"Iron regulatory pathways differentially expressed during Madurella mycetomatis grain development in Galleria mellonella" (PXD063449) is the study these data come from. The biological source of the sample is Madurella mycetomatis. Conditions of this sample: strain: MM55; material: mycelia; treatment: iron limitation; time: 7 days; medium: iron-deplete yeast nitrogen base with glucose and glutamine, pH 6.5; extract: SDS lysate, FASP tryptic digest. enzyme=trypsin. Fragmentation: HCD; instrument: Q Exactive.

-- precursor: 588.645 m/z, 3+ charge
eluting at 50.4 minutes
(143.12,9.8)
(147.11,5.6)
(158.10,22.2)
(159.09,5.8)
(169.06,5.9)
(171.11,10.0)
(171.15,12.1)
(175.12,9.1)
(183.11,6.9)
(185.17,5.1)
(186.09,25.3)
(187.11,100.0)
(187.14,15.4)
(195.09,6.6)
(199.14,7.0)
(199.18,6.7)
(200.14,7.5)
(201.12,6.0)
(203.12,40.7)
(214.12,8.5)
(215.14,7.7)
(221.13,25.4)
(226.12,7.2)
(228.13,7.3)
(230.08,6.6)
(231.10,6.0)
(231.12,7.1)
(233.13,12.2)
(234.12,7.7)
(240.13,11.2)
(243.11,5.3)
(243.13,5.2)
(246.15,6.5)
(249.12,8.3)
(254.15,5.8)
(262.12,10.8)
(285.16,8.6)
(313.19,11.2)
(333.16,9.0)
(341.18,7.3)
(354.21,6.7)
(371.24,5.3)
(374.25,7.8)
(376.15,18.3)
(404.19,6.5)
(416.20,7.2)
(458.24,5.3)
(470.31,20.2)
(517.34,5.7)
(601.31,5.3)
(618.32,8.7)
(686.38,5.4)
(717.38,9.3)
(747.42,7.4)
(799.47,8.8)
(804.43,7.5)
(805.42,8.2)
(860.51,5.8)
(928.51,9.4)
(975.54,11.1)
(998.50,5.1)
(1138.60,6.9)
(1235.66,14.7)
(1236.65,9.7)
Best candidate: MVANLPYDLTEEKLK
Confidence: 95%
Modifications: none | Intensity explained: 17% | Cleavages seen: 9 of 14 | Protein: Single-stranded TG1-3 DNA-binding protein (MMYC01_200135, A0A150ASG8) | Protein positions: 243-257 | Protein's organism: Madurella mycetomatis
Peak assignments:
203.12 → a(2)
1235.66 → y(10)
975.54 → y(8)
618.32 → y(10)(2+)
747.42 → y(6)
416.20 → b(4)
231.12 → b(2)
1138.60 → y(9)
860.51 → y(7)
517.34 → y(4)
147.11 → y(1)